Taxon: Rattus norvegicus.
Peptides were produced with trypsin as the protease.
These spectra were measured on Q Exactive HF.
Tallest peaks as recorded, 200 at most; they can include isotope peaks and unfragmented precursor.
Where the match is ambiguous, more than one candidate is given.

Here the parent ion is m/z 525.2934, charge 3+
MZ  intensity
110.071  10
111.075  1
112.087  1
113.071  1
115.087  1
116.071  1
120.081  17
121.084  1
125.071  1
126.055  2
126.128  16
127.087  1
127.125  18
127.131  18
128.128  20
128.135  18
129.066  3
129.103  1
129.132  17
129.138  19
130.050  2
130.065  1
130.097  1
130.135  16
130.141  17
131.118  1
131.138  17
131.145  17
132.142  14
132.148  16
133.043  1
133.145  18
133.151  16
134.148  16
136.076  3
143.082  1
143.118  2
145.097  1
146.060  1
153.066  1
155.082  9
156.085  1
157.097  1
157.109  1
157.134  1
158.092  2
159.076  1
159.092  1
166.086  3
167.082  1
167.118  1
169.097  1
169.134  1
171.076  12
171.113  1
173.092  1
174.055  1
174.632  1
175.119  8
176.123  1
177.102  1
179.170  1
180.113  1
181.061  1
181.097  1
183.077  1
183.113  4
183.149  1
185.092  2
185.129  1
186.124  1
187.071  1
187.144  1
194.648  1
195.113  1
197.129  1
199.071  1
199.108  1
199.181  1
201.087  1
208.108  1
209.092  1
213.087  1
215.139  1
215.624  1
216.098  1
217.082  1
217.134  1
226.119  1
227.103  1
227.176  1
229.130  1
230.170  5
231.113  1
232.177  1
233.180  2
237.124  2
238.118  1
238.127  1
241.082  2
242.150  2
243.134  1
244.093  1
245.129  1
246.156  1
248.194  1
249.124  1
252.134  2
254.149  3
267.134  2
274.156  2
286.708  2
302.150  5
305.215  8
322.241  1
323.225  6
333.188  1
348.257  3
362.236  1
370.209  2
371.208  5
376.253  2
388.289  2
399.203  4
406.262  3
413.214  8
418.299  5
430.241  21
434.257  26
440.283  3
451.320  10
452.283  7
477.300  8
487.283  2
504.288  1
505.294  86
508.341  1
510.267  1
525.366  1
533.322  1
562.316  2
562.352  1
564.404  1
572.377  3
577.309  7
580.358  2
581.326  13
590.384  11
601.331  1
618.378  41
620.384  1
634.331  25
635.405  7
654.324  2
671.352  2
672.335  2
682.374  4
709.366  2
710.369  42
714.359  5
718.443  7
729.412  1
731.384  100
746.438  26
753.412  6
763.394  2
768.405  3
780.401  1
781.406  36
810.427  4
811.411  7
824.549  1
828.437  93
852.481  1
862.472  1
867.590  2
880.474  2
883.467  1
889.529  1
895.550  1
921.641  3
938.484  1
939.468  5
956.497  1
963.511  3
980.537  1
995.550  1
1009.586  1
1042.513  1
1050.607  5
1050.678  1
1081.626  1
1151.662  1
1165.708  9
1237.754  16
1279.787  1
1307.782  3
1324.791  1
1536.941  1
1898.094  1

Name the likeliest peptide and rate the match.
- [+304.2071]-EALQPPGFPSAR (prob. 0.99)

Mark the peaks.
112.087 [imm R-NH3]; 120.081 [imm F]; 121.084 [imm F iso1]; 126.128 [tag reporter]; 127.087 [PG-CO internal]; 127.125 [tag reporter]; 127.131 [tag reporter]; 128.128 [tag reporter]; 128.135 [tag reporter]; 129.132 [tag reporter]; 129.138 [tag reporter]; 130.135 [tag reporter]; 130.141 [tag reporter]; 131.138 [tag reporter]; 131.145 [tag reporter]; 132.142 [tag reporter]; 132.148 [tag reporter]; 133.145 [tag reporter]; 133.151 [tag reporter]; 134.148 [tag reporter]; 155.082 [PG internal]; 156.085 [PG internal iso1]; 157.097 [PS-CO internal]; 157.109 [y1-H2O]; 157.134 [AL-CO internal]; 158.092 [y1-NH3]; 159.076 [SA internal]; 167.082 [PS-H2O internal]; 167.118 [PP-CO internal]; 175.119 [y1]; 176.123 [y1 iso1]; 185.092 [PS internal]; 185.129 [AL internal]; 195.113 [PP internal]; 215.624 [y4 2+]; 217.134 [FP-CO internal]; 226.119 [QP internal]; 229.130 [y2-NH3]; 242.150 [LQ internal]; 245.129 [FP internal]; 246.156 [y2]; 252.134 [PPG internal]; 302.150 [PGF internal]; 305.215 [whole tag]; 333.188 [y3]; 399.203 [PPGF internal]; 406.262 [a1]; 413.214 [y4-NH3]; 430.241 [y4]; 434.257 [b1]; 477.300 [a2]; 487.283 [b2-H2O]; 505.294 [b2]; 577.309 [y5]; 590.384 [a3]; 618.378 [b3]; 634.331 [y6]; 714.359 [y7-NH3]; 718.443 [a4]; 729.412 [b4-NH3]; 731.384 [y7]; 746.438 [b4]; 810.427 [y8-H2O]; 811.411 [y8-NH3]; 828.437 [y8]; 938.484 [y9-H2O]; 939.468 [y9-NH3]; 956.497 [y9]; 980.537 [b7-NH3]